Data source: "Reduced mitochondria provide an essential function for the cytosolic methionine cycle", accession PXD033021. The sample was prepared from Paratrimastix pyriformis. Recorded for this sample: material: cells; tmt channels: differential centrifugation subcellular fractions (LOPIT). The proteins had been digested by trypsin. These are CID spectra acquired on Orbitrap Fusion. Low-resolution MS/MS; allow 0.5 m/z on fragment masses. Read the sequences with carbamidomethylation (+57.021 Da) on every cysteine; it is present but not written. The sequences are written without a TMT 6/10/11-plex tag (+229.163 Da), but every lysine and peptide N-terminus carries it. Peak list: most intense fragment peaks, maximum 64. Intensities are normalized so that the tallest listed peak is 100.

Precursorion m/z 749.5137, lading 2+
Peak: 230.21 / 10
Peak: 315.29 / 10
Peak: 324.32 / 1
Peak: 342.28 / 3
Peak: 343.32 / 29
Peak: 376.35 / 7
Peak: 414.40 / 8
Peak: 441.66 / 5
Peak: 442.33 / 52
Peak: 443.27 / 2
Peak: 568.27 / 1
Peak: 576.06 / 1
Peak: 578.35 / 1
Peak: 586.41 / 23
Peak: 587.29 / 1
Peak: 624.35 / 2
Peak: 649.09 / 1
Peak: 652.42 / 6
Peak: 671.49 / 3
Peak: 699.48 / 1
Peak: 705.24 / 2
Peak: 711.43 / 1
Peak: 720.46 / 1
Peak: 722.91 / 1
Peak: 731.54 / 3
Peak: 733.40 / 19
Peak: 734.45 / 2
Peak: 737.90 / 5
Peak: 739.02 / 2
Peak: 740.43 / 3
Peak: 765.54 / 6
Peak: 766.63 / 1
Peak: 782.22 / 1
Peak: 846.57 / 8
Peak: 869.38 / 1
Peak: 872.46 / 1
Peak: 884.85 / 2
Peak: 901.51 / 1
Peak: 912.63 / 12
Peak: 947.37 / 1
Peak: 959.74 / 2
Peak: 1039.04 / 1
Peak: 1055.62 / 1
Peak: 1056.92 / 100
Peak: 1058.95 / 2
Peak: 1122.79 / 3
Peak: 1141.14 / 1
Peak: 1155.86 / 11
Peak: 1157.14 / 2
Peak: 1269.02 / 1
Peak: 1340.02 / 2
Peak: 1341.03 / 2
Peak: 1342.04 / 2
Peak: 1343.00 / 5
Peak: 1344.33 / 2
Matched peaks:
376.35,y(1)
586.41,y(3)
733.40,y(4)
846.57,y(5)
959.74,y(6)
1056.92,y(7)
1155.86,y(8)
343.32,b(1)
442.33,b(2)
652.42,b(4)
765.54,b(5)
912.63,b(6)
1122.79,b(8)
315.29,a(1)
414.40,a(2)
740.43,parent-H2O^2
443.27,b(2)+i
587.29,y(3)+i
734.45,y(4)+i
766.63,b(5)+i
Candidates: {"LVPIIFPLK": "99%"}
Chemical formula: C70[13C]8H130N12[15N]2O14; Calculated mass: 1497.0100 Da; Error: +1.9 ppm; Cleavages seen: 7 of 8; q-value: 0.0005; Organism: Paratrimastix pyriformis